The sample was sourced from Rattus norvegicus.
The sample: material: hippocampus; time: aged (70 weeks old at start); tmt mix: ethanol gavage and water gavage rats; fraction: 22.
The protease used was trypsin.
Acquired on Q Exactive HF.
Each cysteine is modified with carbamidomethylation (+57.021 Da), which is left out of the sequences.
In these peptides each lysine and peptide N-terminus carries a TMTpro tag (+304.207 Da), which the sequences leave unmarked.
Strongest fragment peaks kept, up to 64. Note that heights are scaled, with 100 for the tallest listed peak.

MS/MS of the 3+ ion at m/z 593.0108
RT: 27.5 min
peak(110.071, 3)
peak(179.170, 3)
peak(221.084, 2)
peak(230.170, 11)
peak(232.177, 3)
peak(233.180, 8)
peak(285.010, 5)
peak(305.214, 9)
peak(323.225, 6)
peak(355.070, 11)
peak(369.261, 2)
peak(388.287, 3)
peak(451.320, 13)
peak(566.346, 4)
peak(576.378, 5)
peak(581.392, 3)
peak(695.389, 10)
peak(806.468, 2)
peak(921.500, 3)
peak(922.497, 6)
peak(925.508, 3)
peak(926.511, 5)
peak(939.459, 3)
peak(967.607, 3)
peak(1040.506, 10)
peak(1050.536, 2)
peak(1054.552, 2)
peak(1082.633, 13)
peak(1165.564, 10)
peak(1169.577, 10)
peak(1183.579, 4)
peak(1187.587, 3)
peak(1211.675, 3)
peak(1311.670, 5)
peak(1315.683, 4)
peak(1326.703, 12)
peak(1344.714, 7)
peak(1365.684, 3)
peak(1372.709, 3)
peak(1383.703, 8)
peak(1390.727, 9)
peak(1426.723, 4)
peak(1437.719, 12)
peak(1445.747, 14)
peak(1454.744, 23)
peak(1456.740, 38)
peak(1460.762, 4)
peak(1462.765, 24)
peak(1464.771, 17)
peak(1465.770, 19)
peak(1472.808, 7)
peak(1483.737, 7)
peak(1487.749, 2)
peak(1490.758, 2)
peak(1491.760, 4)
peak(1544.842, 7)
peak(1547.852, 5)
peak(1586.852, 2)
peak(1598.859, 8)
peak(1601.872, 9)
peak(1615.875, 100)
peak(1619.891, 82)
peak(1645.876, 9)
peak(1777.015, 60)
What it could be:
  KTEDEDK (90%)
Modified residues: only the fixed ones | Molecular formula: C58[13C]21H132N12[15N]6O26 | Precursor mass error: +1.1 ppm | Matched intensity: 21% | Source protein: Hsp90 co-chaperone Cdc37-like 1 (Cdc37l1, Q5XIC3) | Protein positions: 147-153 | Protein's organism: Rattus norvegicus | Precursor neutral mass: 1776.011 Da | Residues whose order the peaks leave open: none
Peak assignments: 1777.015 [precursor], 451.320 [y1], 1082.633 [b4], 1326.703 [b6], 1040.506 [y6], 695.389 [y3], 305.214 [cleaved tag], 566.346 [y2], 939.459 [y5], 967.607 [b3], 1211.675 [b5], 369.261 [b1++]